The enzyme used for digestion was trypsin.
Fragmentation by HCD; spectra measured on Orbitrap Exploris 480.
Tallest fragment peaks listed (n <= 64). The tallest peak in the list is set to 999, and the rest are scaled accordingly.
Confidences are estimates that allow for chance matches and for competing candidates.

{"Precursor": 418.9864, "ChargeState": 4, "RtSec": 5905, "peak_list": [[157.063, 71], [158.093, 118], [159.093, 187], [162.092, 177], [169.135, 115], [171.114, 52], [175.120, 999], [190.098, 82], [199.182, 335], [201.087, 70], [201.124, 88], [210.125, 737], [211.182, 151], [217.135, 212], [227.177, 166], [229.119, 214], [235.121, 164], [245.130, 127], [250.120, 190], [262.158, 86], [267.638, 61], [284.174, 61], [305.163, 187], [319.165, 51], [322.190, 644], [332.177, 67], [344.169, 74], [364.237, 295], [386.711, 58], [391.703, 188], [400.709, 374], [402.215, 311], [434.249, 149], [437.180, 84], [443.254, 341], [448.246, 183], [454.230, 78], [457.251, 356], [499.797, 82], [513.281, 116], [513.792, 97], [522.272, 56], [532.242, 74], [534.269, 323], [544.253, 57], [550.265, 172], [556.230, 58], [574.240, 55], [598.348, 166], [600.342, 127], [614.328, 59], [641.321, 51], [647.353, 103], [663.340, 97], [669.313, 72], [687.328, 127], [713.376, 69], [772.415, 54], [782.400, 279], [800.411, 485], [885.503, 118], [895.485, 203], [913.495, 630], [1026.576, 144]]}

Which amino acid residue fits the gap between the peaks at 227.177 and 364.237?
With a residue mass of 137.059, histidine (H) matches the gap of 137.060.

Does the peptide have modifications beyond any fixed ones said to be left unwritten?
Yes. What should be reported: deamidation on N6.

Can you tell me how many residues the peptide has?
14 residues in total.

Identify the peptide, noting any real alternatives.
ILHPHN[Deamidated]SLLLDPFR
Assignment confidence: 98%

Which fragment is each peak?
y1-NH3 = 158.09; y1 = 175.12; a2 = 199.18; internal SL = 201.12; y3²⁺ = 210.13; internal PF-CO = 217.14; b2 = 227.18; internal LD = 229.12; internal HP = 235.12; internal PF = 245.13; y4²⁺ = 267.64; y2-NH3 = 305.16; y2 = 322.19; b3 = 364.24; b7-H2O²⁺ = 391.70; b7²⁺ = 400.71; y3-NH3 = 402.22; internal PHN[Deamidated]S = 437.18; b8-H2O²⁺ = 448.25; b8²⁺ = 457.25; b9²⁺ = 513.79; y4 = 534.27; internal PHN[Deamidated]SL = 550.27; b5 = 598.35; y5 = 647.35; b6 = 713.38; a7 = 772.42; b7-H2O = 782.40; b7 = 800.41; a8 = 885.50; b8-H2O = 895.49; b8 = 913.50; b9 = 1026.58